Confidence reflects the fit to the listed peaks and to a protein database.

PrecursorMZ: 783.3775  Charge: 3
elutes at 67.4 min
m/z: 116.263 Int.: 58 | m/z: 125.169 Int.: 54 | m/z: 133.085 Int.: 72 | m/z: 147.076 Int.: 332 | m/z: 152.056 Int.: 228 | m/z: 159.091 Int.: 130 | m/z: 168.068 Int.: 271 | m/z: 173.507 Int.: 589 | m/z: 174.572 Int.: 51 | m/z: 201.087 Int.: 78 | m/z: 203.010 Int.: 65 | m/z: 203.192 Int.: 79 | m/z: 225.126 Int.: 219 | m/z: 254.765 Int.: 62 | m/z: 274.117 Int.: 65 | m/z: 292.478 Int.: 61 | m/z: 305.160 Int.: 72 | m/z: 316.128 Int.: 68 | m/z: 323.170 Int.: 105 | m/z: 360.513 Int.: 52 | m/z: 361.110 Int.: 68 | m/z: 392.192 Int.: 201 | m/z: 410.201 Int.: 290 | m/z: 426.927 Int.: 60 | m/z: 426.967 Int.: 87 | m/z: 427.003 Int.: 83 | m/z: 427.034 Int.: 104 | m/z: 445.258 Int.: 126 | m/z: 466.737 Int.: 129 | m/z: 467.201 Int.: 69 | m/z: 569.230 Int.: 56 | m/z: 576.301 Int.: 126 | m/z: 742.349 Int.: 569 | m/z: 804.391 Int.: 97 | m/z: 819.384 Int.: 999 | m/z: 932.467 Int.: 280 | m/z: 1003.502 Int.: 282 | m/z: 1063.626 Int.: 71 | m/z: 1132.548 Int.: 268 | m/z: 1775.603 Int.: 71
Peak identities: 147.076 (y1 +Q) | 742.349 (y6) | 445.258 (b3 +[TMT6plex]-GSA) | 576.301 (b4 +M) | 819.384 (b6 +QD) | 932.467 (b7 +L) | 1003.502 (b8 +A) | 1132.548 (b9 +E) | 316.128 (y2-NH3) | 201.087 (internal-AE) | 274.117 (internal-SW) | 323.170 (internal-PPQ) | 410.201 (internal-PPQS) | 159.091 (immonium W)
Top hit: [TMT6plex]-GSAMQDLAEVNNFPPQSWQ
Confidence: probable, 90%
Elemental formula: C100[13C]4H155N26[15N]O33S | Error: +0.0 ppm | Explained intensity: 55% | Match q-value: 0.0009 | Protein: AP-1 complex subunit gamma-1 (AP1G1, O43747) | Residues: 804-822 | Order not shown by the fragments: G1-A3, Q5-D6, V10-F13, P14-W18

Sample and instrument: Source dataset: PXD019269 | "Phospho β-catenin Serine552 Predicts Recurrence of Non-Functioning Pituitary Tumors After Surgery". The sample is from Homo sapiens. Recorded for this sample: material: pituitary tumour tissue; clinical group: non-functioning pituitary tumour; extract: TiO2 phosphopeptide enrichment; tmt channels: non-invasive/non-recurrent (126), invasive (127, 129), recurrent (130); fraction: bRPLC fraction 3. The protease here was trypsin. Acquired on LTQ Orbitrap with HCD.